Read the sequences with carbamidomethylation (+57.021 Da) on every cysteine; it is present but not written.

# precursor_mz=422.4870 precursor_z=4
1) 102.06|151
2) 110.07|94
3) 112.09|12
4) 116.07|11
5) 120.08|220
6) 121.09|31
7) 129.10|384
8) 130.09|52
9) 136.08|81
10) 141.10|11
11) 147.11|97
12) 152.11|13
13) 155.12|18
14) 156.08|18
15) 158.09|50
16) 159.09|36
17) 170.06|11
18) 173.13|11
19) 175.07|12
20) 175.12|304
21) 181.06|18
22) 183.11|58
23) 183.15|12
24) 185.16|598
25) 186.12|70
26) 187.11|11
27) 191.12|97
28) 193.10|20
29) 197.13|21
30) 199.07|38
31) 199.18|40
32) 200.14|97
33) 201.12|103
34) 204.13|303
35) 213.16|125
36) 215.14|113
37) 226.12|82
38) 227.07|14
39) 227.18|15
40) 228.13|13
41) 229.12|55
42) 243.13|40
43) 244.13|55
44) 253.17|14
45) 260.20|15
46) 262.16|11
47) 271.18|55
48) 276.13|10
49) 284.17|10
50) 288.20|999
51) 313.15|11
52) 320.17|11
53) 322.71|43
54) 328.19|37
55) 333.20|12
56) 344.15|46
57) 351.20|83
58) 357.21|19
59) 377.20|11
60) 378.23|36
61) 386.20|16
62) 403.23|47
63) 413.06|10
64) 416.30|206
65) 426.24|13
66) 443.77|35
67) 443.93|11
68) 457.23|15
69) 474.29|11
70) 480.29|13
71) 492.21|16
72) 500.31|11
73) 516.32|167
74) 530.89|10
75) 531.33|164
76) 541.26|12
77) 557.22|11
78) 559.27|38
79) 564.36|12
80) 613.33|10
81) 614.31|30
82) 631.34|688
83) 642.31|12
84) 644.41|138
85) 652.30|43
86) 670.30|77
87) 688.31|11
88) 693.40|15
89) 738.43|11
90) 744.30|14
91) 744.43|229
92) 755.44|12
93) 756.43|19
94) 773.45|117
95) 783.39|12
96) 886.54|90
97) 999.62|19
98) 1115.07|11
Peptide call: LEDSDKLLELDKIR
Certainty: confident, 99%
Mods: none | Precursor mass error: -0.6 ppm | Backbone bonds with an ion: 11 of 13 | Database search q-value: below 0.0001 | From protein: NADH-ubiquinone oxidoreductase 29.9 kDa subunit, mitochondrial (nuo-32, P24919) | Precursor neutral mass: 1685.919 Da
Fragment ions: y1 = 175.12; y2 = 288.20; y3 = 416.30; y4 = 531.33; y5 = 644.41; y5^2 = 322.71; y6 = 773.45; y7 = 886.54; y7^2 = 443.77; y8 = 999.62; y8^2 = 500.31; y9^2 = 564.36; y11^3 = 443.93; b2 = 243.13; b6 = 688.31; y1-NH3 = 158.09; y2-NH3 = 271.18; y3-NH3^2 = 200.14; y6-H2O = 755.44; y6-NH3 = 756.43; y6-H2O^2 = 378.23; b6-H2O = 670.30; b7-H2O = 783.39; a2 = 215.14; int DKL = 357.21; E immonium = 102.06; R-NH3 immonium = 112.09

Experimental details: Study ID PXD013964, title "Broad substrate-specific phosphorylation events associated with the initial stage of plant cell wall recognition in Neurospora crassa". Source species: Neurospora crassa. Conditions of this sample: strain: FGSC 2489; genotype: wild type; medium: Vogel's salts, pre-grown on 2% sucrose; treatment: D-xylose; dose: 2 mM; time: 2 minute. The sample was digested using trypsin. For these measurements the instrument was Q Exactive.